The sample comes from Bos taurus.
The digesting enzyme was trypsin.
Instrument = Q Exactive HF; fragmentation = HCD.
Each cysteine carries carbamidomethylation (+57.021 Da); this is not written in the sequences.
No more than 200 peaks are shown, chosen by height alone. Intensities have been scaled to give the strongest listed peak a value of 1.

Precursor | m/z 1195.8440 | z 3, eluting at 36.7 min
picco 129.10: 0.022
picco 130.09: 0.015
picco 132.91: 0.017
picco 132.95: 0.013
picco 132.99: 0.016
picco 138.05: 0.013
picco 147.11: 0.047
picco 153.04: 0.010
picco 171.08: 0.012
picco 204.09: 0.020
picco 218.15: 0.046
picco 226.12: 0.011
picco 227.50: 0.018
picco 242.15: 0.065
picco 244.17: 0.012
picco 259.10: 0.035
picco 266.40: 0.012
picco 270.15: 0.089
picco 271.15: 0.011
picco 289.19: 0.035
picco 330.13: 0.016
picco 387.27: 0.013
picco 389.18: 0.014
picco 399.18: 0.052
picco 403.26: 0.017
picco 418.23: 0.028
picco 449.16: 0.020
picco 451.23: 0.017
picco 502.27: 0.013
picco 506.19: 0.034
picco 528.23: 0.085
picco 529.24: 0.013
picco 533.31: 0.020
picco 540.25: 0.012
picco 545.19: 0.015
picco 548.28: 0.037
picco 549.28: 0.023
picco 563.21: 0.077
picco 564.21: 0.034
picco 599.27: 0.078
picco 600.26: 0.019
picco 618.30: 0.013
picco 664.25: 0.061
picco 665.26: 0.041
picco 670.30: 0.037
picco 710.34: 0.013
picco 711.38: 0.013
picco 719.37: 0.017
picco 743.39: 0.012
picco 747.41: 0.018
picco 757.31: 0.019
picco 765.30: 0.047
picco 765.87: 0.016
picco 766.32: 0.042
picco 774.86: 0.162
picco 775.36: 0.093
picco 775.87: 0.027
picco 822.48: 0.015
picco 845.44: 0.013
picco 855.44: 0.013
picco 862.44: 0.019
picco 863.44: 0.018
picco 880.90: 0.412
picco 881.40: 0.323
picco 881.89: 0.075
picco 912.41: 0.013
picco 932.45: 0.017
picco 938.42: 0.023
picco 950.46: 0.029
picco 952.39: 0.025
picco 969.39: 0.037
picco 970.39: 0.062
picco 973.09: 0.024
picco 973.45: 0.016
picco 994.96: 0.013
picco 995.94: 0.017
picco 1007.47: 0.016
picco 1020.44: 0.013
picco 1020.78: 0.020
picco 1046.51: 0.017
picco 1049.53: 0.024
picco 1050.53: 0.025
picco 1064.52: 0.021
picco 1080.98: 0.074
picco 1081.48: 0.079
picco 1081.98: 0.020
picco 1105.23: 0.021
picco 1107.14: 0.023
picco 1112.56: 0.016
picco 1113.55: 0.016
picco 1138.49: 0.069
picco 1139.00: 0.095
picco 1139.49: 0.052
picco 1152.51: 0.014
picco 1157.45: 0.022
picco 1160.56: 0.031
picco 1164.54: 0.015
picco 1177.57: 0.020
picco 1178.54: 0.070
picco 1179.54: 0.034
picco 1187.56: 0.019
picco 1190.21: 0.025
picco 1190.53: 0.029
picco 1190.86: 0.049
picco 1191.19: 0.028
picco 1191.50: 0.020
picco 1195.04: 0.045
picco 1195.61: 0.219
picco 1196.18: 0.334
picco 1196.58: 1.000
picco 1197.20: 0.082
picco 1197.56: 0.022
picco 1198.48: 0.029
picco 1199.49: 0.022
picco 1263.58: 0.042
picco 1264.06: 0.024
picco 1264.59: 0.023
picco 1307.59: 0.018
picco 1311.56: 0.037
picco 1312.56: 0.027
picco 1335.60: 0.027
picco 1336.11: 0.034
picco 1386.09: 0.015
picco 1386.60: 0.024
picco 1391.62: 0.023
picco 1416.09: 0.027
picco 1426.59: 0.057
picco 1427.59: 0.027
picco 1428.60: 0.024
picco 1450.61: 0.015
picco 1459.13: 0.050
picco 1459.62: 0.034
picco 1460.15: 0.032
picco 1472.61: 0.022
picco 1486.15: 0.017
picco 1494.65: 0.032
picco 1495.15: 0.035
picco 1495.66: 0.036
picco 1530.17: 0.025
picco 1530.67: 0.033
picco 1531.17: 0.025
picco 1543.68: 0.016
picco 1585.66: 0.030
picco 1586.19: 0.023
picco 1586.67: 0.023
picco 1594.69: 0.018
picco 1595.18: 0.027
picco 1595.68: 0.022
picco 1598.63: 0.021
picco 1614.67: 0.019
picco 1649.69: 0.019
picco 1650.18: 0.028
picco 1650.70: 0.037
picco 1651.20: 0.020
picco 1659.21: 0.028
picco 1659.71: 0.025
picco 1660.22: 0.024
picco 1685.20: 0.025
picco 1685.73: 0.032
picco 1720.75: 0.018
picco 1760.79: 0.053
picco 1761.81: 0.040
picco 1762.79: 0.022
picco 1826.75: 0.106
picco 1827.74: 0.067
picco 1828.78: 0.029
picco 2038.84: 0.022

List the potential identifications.
  (+42.01)-AGVEEAASCGSHLNGDLDPDEREEGAASTAEEAAK 0.90

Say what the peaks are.
m/z 880.90: y17++
m/z 881.40: y17++ isotope
m/z 774.86: y15++
m/z 775.36: y15++ isotope
m/z 270.15: b3
m/z 528.23: b5
m/z 1081.48: y21++ isotope
m/z 599.27: b6
m/z 1080.98: y21++
m/z 242.15: a3
m/z 1760.79: y17
m/z 399.18: b4
m/z 147.11: y1
m/z 218.15: y2
m/z 1263.58: y13
m/z 670.30: b7
m/z 1311.56: b13
m/z 289.19: y3
m/z 1585.66: y31-NH3++
m/z 1198.48: b12
m/z 1650.18: y32-NH3++
m/z 418.23: y4
m/z 1312.56: b13 isotope
m/z 938.42: y18++
m/z 1264.59: y13 isotope
m/z 129.10: y1-H2O
m/z 1199.49: b12 isotope
m/z 1081.98: y21++ 2nd isotope
m/z 1649.69: y32-H2O++
m/z 719.37: y7
m/z 330.13: int EEA
m/z 130.09: y1-NH3
m/z 994.96: y19++
m/z 618.30: y6
m/z 710.34: y14++
m/z 171.08: b2
m/z 271.15: b3 isotope

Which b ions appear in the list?
b2, b3, b4, b5, b6, b7, b12 and b13.

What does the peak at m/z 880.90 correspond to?
The ion at m/z 880.90 is y17++, corresponding to the last 17 residues (PDEREEGAASTAEEAAK), charge 2+.

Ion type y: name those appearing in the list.
y1, y2, y3, y4, y6, y7, y13, y14, y15, y17, y18, y19 and y21.